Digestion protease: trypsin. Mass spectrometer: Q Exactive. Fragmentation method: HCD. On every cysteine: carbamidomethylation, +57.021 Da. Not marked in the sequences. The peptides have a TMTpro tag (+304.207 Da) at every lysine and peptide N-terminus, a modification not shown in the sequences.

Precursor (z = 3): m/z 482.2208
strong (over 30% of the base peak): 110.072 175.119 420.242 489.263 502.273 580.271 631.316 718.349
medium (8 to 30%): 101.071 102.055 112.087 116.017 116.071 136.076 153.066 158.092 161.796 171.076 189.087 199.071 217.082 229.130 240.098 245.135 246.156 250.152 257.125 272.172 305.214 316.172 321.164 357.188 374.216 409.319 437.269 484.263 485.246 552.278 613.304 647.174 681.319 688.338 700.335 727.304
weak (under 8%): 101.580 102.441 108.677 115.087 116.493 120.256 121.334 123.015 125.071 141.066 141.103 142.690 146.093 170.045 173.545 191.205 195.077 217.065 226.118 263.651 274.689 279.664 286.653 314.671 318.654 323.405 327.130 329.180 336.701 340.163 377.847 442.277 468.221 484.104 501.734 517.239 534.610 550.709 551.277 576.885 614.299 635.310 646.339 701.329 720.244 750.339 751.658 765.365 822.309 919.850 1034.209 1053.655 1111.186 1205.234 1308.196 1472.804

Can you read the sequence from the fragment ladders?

For precursor m/z 482.2208 and charge 3+: neutral mass 1443.641 Da.

Stepping through the y ions from the C-terminus, beginning from water plus a proton (19.018):
y1 175.119: +156.101 = R
y2 246.156: +71.037 = A
y3 374.216: +128.060 = Q
y4 502.273: +128.057 = Q
y5 631.316: +129.043 = E
y6 718.349: +87.033 = S
What is left from the last y ion to MH+: 726.30 = an unread stretch

b-ion series, N-terminus onward, starting at 1.007 (a proton):
b1 420.242: +419.235 = D with the terminal +304.21
b2 580.271: +160.029 = C(+57.02)
b3 727.304: +147.033 = M(+15.99)

Peptide match DCM(+15.99)SEQQAR; calc. mass 1443.641 Da.

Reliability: confident
Labelled peaks: [(101.071, "immonium Q"), (102.055, "immonium E"), (112.087, "immonium R-NH3"), (158.092, "y1-NH3"), (175.119, "y1"), (189.087, "int(SE-CO)"), (199.071, "int(SE-H2O)"), (217.082, "int(SE)"), (229.130, "y2-NH3"), (246.156, "y2"), (257.125, "int(QQ)"), (305.214, "tag ion"), (357.188, "y3-NH3"), (374.216, "y3"), (420.242, "b1"), (484.263, "y4-H2O"), (485.246, "y4-NH3"), (502.273, "y4"), (552.278, "a2"), (580.271, "b2"), (613.304, "y5-H2O"), (631.316, "y5"), (700.335, "y6-H2O"), (701.329, "y6-NH3"), (718.349, "y6"), (727.304, "b3"), (750.339, "b4-CH4SO")]